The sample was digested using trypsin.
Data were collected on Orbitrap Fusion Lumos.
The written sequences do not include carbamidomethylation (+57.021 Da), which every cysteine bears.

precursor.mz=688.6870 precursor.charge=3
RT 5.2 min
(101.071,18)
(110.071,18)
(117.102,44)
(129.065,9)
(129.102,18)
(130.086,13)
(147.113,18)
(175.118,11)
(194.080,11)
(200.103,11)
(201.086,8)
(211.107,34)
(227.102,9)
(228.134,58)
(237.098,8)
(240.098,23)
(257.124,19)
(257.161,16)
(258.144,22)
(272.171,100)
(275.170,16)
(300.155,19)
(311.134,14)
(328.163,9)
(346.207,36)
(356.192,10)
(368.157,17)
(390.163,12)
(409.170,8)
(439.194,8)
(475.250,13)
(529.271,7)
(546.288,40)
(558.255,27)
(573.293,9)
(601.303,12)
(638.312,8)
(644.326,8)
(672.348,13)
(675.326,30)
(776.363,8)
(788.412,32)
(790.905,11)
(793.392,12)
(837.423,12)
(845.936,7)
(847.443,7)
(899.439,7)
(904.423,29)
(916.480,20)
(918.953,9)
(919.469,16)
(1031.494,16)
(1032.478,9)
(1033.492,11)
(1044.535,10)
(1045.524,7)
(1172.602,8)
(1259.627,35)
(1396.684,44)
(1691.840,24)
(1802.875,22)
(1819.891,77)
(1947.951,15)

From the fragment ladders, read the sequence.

The neutral mass is 2063.039 Da for the 3+ precursor at m/z 688.6870.

The y ions, taken from the C-terminus, build up from water plus a proton (19.018):
y1 147.113: +128.095 = K
y2 275.170: +128.057 = Q
y3 346.207: +71.037 = A
y4 475.250: +129.043 = E
y5 546.288: +71.038 = A
y6 675.326: +129.038 = E
y7 788.412: +113.086 = L/I
y8 916.480: +128.068 = Q
y9 1044.535: +128.055 = Q
y10 1172.602: +128.067 = Q
y11 1259.627: +87.025 = S
y12 1396.684: +137.057 = H
Going from the last y ion to the whole peptide (MH+): 667.36 = residues left unassigned

b ladder as read from the N-terminus, with a proton (1.007) as the base:
b2 228.134: +227.127 = a gap consistent with A + R, or L/I + N, or Q + V
b3 356.192: +128.058 = Q

The complement of y 1396.684 lies 312.18 from b 356.192: residues left unassigned

These steps get as far as [gap 227.127]Q[gap 312.18]HSQQQLEAEAQK, leaving the gaps open. Mass does not tell L from I, so L stands for either.

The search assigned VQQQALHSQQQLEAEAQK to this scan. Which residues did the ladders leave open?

227.127 = VQ (calculated 227.127)
312.18 = QAL (calculated 312.180)
Peptide mass: 2063.040 Da (calculated).

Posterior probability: 99%
Fragment matches:
101.071 → Q immonium
110.071 → H immonium
129.102 → y1-H2O
130.086 → y1-NH3
147.113 → y1
200.103 → int(QA)
201.086 → int(EA)
211.107 → b2-NH3
228.134 → b2
257.124 → int(QQ)
257.161 → y2-H2O
258.144 → y2-NH3
275.170 → y2
328.163 → int(QQA)
346.207 → y3
356.192 → b3
475.250 → y4
546.288 → y5
675.326 → y6
788.412 → y7
790.905 → y14 2+
845.936 → y15-H2O 2+
899.439 → y8-NH3
916.480 → y8
918.953 → y16 2+
1044.535 → y9
1172.602 → y10
1259.627 → y11
1396.684 → y12
1691.840 → y15-NH3
1819.891 → y16-NH3
1947.951 → y17-NH3